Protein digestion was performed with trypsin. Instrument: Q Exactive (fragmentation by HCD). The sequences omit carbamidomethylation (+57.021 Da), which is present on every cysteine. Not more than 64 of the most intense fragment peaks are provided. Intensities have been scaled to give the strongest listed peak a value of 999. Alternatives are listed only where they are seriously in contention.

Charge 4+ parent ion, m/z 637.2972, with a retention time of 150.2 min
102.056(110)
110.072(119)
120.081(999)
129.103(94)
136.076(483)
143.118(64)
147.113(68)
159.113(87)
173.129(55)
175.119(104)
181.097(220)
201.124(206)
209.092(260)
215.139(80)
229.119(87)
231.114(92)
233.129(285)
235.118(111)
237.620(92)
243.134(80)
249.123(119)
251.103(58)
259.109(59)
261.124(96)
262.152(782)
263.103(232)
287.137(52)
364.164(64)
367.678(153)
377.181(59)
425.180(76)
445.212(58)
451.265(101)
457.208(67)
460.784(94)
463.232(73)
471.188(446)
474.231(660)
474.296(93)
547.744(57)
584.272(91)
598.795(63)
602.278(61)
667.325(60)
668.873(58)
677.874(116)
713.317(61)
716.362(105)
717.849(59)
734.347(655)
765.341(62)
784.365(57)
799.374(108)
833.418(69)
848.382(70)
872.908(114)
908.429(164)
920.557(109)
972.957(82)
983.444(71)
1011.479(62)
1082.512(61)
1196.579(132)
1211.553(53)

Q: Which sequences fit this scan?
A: EPFDLEAFYTHPHEVPYPDSR (0.99)

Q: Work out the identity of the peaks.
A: immonium F 120.081 | y2 262.152 | y4 474.231 | y6 734.347 | immonium Y 136.076 | b4-18 471.188 | internal PY-28 233.129 | b2-18 209.092 | internal FD 263.103 | internal DL-28 201.124 | y15(2+) 908.429 | y6(2+) 367.678 | y10 1196.579 | immonium H 110.072 | y14(2+) 872.908 | internal HP 235.118 | a1 102.056 | y13(2+) 799.374 | y1 175.119 | internal PY 261.124 | y4(2+) 237.620 | b5-18 584.272 | internal DL 229.119 | y16(2+) 972.957 | internal LE-28 215.139 | internal LE 243.134 | internal PHEV 463.232 | b14-18(2+) 848.382 | y7 833.418 | y4-17 457.208 | internal PHE 364.164 | y10(2+) 598.795 | b6-18 713.317 | b5 602.278 | y11(2+) 667.325 | y3 377.181 | y12(2+) 717.849 | y11(3+) 445.212